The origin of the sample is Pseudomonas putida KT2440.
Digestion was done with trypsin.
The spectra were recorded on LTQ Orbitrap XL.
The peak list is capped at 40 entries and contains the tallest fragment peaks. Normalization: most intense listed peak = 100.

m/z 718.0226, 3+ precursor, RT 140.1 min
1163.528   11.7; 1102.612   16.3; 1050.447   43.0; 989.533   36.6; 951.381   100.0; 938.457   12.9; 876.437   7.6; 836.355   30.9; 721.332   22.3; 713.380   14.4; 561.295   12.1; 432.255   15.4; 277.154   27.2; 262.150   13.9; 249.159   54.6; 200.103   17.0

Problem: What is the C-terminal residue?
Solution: It is arginine (R).

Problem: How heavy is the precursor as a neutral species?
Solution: M = (m/z − 1.00728) × 3 = 2151.046 Da.

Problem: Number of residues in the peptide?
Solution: 19 residues long.

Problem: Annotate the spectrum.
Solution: 249.159 [a2], 262.150 [y2], 277.154 [b2], 432.255 [y4], 561.295 [y5], 721.332 [y6], 836.355 [y7], 876.437 [b8], 938.457 [y17++], 951.381 [y8], 989.533 [b9], 1050.447 [y9], 1102.612 [b10], 1163.528 [y10]

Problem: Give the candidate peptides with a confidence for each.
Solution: IYIDKEGGILVDDC(+57.02)EAVSR (very high, 99%)

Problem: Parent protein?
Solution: Ribosome maturation factor RimP (rimP, Q88DV5), residues 45 to 63.